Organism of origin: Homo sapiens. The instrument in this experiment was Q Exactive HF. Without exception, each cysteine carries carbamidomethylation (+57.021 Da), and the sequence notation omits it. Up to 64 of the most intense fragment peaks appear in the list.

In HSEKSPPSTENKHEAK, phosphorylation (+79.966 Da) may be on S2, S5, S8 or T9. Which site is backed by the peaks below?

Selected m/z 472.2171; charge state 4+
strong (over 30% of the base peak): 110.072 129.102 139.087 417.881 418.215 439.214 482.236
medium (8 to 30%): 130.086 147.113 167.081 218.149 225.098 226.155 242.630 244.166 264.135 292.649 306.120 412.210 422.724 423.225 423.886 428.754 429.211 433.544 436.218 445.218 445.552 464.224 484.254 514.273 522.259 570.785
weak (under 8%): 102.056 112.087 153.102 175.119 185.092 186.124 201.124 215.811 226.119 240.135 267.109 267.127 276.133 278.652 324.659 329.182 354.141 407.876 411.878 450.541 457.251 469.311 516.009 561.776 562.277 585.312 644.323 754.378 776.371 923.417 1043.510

Result: site S5, HSEKS(ph)PPSTENKHEAK. Localization to S5 is in line with b2 at 225.098, b3 at 354.141 and b4 at 482.236; localization to S2 is not. Agreement with y9++ at 522.259, y10++ at 570.785 and y9 at 1043.510 is found for S5 but not for S8. Supporting ion data: y9++ at 522.259, y10++ at 570.785 and y9 at 1043.510. Fit: S5, not T9.

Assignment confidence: secure
Annotation: {"102.056": "imm. E", "110.072": "imm. H", "129.102": "y1-H2O", "130.086": "y1-NH3", "147.113": "y1", "201.124": "y2-NH3", "218.149": "y2", "225.098": "b2", "242.630": "y4++", "276.133": "b5-H3PO4++", "324.659": "b6-H3PO4++", "329.182": "y3-H2O", "354.141": "b3", "464.224": "b4-H2O", "482.236": "b4", "484.254": "y4", "522.259": "y9++", "561.776": "y10-H2O++", "562.277": "y10-NH3++", "570.785": "y10++", "1043.510": "y9"}